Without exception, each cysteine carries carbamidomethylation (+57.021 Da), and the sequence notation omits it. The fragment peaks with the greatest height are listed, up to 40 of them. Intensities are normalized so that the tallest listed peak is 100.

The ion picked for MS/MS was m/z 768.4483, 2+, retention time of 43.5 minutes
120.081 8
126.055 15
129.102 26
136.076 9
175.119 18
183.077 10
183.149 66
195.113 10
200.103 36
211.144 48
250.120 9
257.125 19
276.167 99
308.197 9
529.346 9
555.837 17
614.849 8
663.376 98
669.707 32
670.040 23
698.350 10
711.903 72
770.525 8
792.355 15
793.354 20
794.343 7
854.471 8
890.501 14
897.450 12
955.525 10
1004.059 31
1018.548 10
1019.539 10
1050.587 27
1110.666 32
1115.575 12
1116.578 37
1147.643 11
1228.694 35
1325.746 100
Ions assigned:
y1 175.12
y2 276.17
y8 890.50
y9 1018.55
y11 1228.69
y11^2+ 614.85
y12 1325.75
y12^2+ 663.38
y13^2+ 711.90
b2 211.14
b3 308.20
a2 183.15
int(PP) 195.11
Proposed peptide: LPPPLQTATLIDTR 0.99
Mods: none
Chemical formula: C69H118N18O21
Theoretical neutral mass: 1534.8719 Da
Precursor error: +6.6 ppm
Explained intensity: 56%
Bonds covered: 7 of 13
Measured neutral mass: 1534.882 Da

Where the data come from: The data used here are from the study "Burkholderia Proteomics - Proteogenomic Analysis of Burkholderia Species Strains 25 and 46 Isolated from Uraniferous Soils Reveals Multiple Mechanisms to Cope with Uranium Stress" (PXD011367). The sample material stems from Burkholderia sp. H5.7(2011). Recorded for this sample: strain: SRS-46; genome: SAMN08567954; material: cells; treatment: untreated (no uranium); dose: 0 µM uranium; time: 1 day; medium: 4 M medium with 0.04% yeast extract. Digestion was done with trypsin. Analysis was carried out on Q Exactive.